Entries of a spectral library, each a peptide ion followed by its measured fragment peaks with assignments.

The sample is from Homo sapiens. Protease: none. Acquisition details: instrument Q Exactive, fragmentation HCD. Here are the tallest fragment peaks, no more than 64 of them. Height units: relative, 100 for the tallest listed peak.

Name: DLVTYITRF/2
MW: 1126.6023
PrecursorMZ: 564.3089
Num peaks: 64
120.080 4 immonium F
128.107 2
132.101 2
133.085 2
136.075 6 immonium Y
138.091 2
155.117 1
166.086 3 y1
173.128 6
183.112 4
185.165 1
201.123 100 a2
201.132 1
229.103 2
229.118 78 b2
237.123 4 int TY-28
241.129 2
249.160 2
258.156 1 int TR
263.138 3
265.118 4 int TY
283.165 2
305.162 2 y2-17
319.101 1
322.187 3 y2
328.187 10 b3
342.201 1
346.175 2
350.194 1 y5^2
378.203 1 int TYI
389.250 2
398.306 2
406.208 3 y3-17
411.163 3
411.223 6 b4-18
423.234 13 y3
429.232 4 b4
441.245 2 y7-18^2
446.230 1
446.325 20
447.329 72
447.362 1
447.387 1
475.215 1
511.180 2
536.318 26 y4
546.294 1
552.313 2
574.287 1 b5-18
635.349 4
653.362 7
655.318 1
699.381 41 y5
734.414 2
752.428 2
756.401 2
782.418 2 y6-18
800.428 93 y6
801.333 1
810.413 2
881.483 2 y7-18
882.482 2
899.497 33 y7
962.521 1 b8
ID confidence: very high

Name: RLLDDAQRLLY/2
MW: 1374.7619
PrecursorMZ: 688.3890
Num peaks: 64
143.118 5
147.044 10
156.077 5
157.060 5
157.109 16
165.054 5
169.097 6
173.129 5
182.081 14 y1
183.149 9
186.124 6
197.128 5
199.180 6 int LL-28
200.103 6 int AQ
201.123 10 int LD-28
211.144 6
213.087 6
225.171 9
226.155 6
227.176 7 int LL
229.118 6 int LD
231.099 9
231.124 6
240.134 5
243.133 8
270.193 5 b2
295.165 8 y2
309.053 6
383.277 9 b3
476.255 12 b8-17^2
481.277 6 b4-17
484.767 33 b8^2
498.303 69 b4
518.797 5
527.310 8
532.794 9 b9-17^2
541.307 11 b9^2
567.777 7
583.854 14
594.801 7
596.304 7 b5-17
597.851 33 b10^2
606.856 71
613.329 73 b5
624.359 5
630.318 5
659.370 5
660.356 7
667.377 5
673.850 5
679.390 17
679.875 100 parent-17^2
684.366 11 b6
763.446 75 y6
771.423 6
812.424 8 b7
829.458 5
878.473 64 y7
951.498 25 b8-17
993.499 14 y8
1064.584 17 b9-17
1106.582 10 y9
1219.670 18 y10
1316.718 13
ID confidence: very high

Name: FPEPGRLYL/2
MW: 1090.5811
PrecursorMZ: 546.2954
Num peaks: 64
120.081 28 immonium F
129.102 100
132.102 6 y1
133.086 11
136.075 8 immonium Y
145.085 2
166.053 3
166.086 2
177.112 4
182.081 1
184.133 6
199.108 19 int PE-28
217.133 15 a2
227.103 28 int PE
229.119 2
245.128 14 b2
246.146 2
281.080 2
295.165 1 y2
322.212 1
340.223 4
346.176 1 a3
356.159 1 b3-18
359.716 10 y6^2
373.184 2
374.171 8 b3
407.215 1
408.686 2
423.223 1
431.679 2
437.180 3
440.684 5
449.725 2
463.724 3
463.755 3 y8-18^2
466.752 1
472.763 22 y8^2
488.210 6
489.751 2
496.291 2
514.190 2
514.245 11
534.196 2
535.299 2
537.240 2
552.208 20
578.186 4
586.319 2
605.340 1
621.372 2 y5
661.243 1
688.268 25
698.361 2
718.424 92 y6
733.386 3
734.256 5
752.266 52
816.357 2
829.458 5 y7-18
846.471 1
847.466 28 y7
880.353 2
926.433 2
944.523 12 y8
ID confidence: very high